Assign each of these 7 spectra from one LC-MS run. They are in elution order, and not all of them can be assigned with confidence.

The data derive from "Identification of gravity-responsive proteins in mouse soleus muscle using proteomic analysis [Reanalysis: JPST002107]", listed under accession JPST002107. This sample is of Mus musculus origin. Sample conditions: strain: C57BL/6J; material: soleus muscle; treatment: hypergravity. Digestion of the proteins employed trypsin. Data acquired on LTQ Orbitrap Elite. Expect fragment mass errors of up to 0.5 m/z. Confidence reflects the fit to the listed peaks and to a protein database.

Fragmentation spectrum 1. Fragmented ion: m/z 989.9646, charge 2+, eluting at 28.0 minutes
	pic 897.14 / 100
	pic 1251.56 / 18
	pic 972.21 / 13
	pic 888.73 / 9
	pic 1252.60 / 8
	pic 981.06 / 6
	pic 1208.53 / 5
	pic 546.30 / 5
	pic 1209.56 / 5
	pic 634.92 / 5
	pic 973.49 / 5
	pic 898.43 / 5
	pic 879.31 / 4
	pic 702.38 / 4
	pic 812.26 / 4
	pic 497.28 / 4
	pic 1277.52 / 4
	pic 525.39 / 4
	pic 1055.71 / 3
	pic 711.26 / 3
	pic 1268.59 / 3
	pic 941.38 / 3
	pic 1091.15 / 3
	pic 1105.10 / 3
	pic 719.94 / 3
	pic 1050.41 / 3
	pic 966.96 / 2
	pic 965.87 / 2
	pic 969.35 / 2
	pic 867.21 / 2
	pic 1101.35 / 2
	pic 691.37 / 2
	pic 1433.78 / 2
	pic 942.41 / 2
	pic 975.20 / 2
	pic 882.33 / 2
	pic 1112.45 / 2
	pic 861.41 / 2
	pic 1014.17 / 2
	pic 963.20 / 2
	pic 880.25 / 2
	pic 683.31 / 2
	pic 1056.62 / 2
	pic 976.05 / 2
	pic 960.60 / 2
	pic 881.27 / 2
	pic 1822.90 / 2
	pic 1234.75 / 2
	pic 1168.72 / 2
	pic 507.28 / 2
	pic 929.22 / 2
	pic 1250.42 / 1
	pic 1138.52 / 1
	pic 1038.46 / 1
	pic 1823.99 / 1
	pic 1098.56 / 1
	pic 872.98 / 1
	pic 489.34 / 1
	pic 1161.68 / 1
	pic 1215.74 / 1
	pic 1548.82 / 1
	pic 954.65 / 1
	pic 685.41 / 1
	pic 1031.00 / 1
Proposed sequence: GEP[Oxidation]GPSGLP[Oxidation]GPP[Oxidation]GERGGP[Oxidation]GSR, probability 35%
Peak labels: 546.30 (y6) | 634.92 (y13 2+) | 691.37 (y14 2+) | 702.38 (y7) | 711.26 (b8) | 719.94 (y15 2+) | 888.73 (y19-NH3 2+) | 897.14 (y19 2+) | 981.06 (precursor-H2O 2+) | 1251.56 (y13-NH3) | 1252.60 (y13-NH3 M+1) | 1268.59 (y13) | 1277.52 (b14) | 1433.78 (b15)

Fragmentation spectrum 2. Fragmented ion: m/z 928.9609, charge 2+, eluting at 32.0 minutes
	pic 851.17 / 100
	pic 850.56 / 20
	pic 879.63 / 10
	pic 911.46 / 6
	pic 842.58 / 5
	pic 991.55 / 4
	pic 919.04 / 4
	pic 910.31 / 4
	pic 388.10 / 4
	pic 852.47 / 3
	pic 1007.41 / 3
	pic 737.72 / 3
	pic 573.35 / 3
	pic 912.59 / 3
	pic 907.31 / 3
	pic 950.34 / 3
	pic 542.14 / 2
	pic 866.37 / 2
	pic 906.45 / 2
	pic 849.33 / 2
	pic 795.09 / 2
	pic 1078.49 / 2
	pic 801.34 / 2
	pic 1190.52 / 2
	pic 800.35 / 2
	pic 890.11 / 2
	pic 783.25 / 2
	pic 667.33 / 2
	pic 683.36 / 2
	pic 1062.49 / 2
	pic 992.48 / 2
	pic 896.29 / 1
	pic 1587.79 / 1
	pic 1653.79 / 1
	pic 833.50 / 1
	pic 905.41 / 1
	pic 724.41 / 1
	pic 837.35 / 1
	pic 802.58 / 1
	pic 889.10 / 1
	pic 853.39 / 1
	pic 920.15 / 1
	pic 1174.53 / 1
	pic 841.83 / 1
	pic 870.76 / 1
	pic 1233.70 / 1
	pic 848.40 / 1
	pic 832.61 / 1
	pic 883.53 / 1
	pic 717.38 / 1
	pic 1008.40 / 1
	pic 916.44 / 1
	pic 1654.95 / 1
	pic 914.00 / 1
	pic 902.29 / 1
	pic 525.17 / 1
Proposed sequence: VGPP[Oxidation]GP[Oxidation]SGNAGPP[Oxidation]GPP[Oxidation]GPVGK, probability 35%; alternatively VGP[Oxidation]P[Oxidation]GPSGNAGPP[Oxidation]GPP[Oxidation]GPVGK, probability 20%
Peak labels (first sequence): 849.33 (b10-NH3) | 851.17 (y19 2+) | 866.37 (b10) | 879.63 (y20 2+) | 906.45 (b11-NH3) | 991.55 (y11) | 992.48 (y11 M+1)

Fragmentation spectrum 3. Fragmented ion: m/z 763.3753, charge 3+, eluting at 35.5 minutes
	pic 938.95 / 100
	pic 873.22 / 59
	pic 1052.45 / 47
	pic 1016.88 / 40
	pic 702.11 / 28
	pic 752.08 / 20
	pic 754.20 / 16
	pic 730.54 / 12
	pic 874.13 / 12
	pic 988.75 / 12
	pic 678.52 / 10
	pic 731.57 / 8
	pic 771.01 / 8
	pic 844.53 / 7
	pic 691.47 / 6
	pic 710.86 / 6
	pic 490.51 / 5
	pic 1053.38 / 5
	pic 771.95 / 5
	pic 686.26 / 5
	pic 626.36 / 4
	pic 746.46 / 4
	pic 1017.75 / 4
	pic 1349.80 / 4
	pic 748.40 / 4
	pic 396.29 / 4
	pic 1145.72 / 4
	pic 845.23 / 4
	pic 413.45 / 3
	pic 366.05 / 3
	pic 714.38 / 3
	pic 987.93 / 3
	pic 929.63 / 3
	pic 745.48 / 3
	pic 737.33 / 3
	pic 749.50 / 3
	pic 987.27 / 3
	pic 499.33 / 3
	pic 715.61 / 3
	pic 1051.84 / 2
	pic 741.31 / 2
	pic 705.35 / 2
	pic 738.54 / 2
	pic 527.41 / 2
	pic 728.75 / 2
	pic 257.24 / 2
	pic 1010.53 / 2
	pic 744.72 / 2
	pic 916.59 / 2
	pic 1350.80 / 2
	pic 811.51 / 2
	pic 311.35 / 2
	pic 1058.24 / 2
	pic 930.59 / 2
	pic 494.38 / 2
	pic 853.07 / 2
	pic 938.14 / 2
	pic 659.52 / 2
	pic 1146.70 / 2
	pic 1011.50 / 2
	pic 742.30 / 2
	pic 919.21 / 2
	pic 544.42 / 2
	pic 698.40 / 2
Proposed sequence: GQAGVMGFP[Oxidation]GPKGTAGEP[Oxidation]GKAGER, probability 75%
Peak labels: 257.24 (b3) | 702.11 (y22 3+) | 714.38 (y15 2+) | 730.54 (y7) | 748.40 (b8) | 873.22 (y18 2+) | 916.59 (y9) | 938.95 (y19 2+) | 987.93 (y20 2+) | 1016.88 (y21 2+) | 1052.45 (y22 2+) | 1145.72 (y12) | 1146.70 (y12 M+1)

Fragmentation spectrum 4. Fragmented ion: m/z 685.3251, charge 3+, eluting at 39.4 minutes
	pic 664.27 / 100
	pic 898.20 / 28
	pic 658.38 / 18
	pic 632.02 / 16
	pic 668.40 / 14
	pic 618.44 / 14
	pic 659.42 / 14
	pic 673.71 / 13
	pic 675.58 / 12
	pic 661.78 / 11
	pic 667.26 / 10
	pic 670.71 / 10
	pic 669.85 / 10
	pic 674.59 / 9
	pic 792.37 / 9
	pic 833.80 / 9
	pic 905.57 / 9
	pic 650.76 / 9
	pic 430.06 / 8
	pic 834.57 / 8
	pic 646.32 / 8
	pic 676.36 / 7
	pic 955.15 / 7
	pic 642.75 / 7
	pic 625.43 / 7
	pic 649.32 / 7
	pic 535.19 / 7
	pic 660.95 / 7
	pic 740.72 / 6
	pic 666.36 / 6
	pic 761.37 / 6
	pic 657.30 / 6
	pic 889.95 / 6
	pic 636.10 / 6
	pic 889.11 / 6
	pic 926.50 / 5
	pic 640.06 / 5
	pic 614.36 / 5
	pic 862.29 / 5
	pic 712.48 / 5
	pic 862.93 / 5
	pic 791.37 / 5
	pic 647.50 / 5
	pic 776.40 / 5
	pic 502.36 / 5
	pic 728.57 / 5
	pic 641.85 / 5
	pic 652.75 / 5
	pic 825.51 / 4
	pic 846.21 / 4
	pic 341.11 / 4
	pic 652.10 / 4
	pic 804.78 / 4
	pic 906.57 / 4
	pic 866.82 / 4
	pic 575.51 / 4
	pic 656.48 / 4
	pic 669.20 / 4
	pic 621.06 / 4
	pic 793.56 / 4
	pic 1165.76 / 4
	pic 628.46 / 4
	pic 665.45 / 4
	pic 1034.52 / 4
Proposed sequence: AMKD[Carbamidomethyl]EEKMELQEM[Oxidation]QLK, probability 20%; alternatively AMKDEE[Carbamidomethyl]KMELQEM[Oxidation]QLK, probability 10%; alternatively AMKDE[Carbamidomethyl]EKMELQEM[Oxidation]QLK, probability 10%; alternatively AMK[Carbamidomethyl]DEEKMELQEM[Oxidation]QLK, probability 10%
Peak labels (first sequence): 535.19 (y4) | 632.02 (b10 2+) | 646.32 (y5-H2O) | 661.78 (y15 3+) | 664.27 (y5) | 665.45 (y5 M+1) | 761.37 (b6) | 776.40 (y12 2+) | 792.37 (y6) | 793.56 (y6 M+1) | 833.80 (b13 2+) | 898.20 (b14 2+) | 905.57 (y7) | 906.57 (y7 M+1) | 926.50 (y14 2+) | 1034.52 (y8)

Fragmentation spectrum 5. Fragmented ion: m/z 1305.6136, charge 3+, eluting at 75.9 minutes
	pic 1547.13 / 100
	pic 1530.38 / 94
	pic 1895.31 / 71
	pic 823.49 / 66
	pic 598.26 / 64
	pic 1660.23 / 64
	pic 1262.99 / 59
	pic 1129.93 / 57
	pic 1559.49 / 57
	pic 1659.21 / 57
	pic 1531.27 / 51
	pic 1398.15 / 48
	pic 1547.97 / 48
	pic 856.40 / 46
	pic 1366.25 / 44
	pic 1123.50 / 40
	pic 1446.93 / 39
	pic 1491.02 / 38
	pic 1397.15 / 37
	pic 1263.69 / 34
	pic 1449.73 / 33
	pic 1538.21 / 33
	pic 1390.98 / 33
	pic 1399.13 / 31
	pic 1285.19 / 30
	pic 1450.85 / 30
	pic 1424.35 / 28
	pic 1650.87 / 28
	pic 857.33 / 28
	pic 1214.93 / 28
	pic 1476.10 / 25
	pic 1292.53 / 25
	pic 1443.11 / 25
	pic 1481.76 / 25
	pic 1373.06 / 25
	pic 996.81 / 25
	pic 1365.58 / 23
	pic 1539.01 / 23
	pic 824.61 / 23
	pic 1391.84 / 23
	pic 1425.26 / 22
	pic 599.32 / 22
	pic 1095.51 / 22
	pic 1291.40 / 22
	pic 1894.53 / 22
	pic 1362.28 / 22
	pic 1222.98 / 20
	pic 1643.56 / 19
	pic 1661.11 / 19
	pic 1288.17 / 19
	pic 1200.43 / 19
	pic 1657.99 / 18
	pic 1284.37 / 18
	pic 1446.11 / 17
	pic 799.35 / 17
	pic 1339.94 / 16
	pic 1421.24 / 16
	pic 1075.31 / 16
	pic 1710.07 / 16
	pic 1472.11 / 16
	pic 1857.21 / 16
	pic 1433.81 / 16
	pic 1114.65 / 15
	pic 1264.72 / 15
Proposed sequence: GRTGDSGPAGPP[Oxidation]GP[Oxidation]PGPP[Oxidation]GPP[Oxidation]GPPSGGYDFSFLPQPPQEK, probability 20%; alternatively GRTGDSGPAGPP[Oxidation]GPP[Oxidation]GPP[Oxidation]GPPGP[Oxidation]PSGGYDFSFLPQPPQEK, probability 15%
Peak labels (first sequence): 598.26 (y5) | 599.32 (y5 M+1) | 799.35 (b9) | 823.49 (y7) | 824.61 (y7 M+1) | 856.40 (b10) | 857.33 (b10 M+1) | 1095.51 (a13) | 1123.50 (b13) | 1129.93 (y21 2+) | 1214.93 (y23 2+) | 1262.99 (y24 2+) | 1373.06 (b30 2+) | 1397.15 (y27 2+) | 1530.38 (y30 2+) | 1547.13 (b33 2+) | 1659.21 (b35 2+)

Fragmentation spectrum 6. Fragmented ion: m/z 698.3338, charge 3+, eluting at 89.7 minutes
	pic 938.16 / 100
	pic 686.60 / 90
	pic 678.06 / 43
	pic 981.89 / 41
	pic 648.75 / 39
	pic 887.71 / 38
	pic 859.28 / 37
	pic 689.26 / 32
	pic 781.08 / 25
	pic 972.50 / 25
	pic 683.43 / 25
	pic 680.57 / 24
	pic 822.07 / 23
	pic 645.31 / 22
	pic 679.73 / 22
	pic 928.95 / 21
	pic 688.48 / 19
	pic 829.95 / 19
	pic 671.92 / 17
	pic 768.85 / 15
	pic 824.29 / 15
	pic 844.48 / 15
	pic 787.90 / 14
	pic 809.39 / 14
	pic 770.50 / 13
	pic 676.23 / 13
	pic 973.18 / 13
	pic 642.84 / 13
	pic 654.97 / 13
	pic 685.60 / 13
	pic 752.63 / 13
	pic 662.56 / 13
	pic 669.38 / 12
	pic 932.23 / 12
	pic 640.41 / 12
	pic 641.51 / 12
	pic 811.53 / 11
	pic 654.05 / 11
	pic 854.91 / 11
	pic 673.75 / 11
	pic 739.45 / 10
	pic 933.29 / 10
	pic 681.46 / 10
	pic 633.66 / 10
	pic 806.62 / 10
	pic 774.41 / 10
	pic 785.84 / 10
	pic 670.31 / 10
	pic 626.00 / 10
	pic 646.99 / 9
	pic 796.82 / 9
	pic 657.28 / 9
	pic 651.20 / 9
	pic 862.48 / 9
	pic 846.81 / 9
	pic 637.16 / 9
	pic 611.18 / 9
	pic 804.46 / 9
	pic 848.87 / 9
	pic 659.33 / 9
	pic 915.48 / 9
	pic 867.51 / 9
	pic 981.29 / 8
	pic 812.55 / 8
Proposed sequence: unassigned

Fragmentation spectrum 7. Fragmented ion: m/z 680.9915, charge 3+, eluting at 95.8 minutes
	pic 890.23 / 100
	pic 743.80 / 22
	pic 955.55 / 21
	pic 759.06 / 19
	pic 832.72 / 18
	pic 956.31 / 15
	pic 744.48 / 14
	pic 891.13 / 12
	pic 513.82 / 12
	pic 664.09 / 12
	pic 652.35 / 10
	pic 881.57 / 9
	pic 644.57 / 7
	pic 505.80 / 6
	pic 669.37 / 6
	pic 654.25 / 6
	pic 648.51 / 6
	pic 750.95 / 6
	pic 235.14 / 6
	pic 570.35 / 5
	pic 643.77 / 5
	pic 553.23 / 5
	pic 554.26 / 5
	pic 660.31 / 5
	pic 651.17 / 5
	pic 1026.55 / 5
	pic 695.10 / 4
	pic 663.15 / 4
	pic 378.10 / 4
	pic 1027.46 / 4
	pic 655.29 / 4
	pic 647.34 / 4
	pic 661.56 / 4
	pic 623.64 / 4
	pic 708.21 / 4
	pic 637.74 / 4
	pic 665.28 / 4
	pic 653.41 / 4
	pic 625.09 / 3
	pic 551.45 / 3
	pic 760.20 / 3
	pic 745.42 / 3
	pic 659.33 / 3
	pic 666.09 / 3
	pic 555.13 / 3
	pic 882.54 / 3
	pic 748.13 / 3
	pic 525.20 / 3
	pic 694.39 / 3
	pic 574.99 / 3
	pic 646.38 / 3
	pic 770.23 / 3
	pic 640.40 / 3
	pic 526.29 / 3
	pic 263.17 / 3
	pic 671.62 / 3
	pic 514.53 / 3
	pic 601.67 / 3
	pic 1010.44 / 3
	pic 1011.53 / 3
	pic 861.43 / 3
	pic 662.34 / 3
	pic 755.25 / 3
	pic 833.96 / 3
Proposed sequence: MMDFETFLPM[Oxidation]LQH[Carbamidomethyl]ISK, probability 45%; alternatively MMDFETFLP[Oxidation]MLQH[Carbamidomethyl]ISK, probability 25%
Peak labels (first sequence): 235.14 (a2) | 263.17 (b2) | 378.10 (b3) | 513.82 (y8 2+) | 525.20 (b4) | 570.35 (y9 2+) | 652.35 (y5-NH3) | 653.41 (y5-NH3 M+1) | 654.25 (b5) | 669.37 (y5) | 694.39 (y11 2+) | 755.25 (b6) | 759.06 (y12 2+) | 832.72 (y13 2+) | 890.23 (y14 2+) | 955.55 (y15 2+) | 1026.55 (y8)